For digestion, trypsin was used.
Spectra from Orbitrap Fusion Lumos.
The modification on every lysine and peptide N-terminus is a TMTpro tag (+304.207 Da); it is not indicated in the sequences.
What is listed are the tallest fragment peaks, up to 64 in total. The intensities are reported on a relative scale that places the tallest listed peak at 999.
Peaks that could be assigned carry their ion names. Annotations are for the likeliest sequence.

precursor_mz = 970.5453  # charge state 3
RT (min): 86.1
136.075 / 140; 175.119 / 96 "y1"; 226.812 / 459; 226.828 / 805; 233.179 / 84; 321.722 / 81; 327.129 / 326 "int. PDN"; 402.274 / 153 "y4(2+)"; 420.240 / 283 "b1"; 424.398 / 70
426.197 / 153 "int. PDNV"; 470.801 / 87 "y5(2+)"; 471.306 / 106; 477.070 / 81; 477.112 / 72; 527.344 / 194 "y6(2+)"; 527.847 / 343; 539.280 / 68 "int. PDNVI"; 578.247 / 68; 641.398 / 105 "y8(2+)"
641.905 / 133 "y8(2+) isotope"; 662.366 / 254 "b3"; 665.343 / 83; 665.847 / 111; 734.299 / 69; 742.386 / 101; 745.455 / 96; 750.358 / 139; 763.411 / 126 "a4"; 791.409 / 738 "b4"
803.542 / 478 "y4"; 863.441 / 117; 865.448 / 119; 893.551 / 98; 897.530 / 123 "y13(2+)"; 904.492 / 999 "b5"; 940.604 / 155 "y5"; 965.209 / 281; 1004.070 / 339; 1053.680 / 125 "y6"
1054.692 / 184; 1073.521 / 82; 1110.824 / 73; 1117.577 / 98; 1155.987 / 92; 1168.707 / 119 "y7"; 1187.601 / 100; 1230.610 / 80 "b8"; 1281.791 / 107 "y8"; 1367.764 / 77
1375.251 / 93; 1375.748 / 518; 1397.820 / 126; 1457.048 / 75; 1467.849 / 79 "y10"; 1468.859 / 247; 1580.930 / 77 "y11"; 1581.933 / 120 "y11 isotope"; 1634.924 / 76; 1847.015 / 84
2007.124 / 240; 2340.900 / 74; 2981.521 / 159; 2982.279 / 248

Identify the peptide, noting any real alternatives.
DLEEIPDNVIADLDIHPVKR
Match confidence: 99%

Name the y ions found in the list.
y1, y4, y5, y6, y7, y8, y10, y11 and y13.

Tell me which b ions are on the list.
b1, b3, b4, b5 and b8.

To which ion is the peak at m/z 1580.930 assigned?
m/z 1580.930 is due to y11, that is, the last 11 residues (IADLDIHPVKR), charge 1+.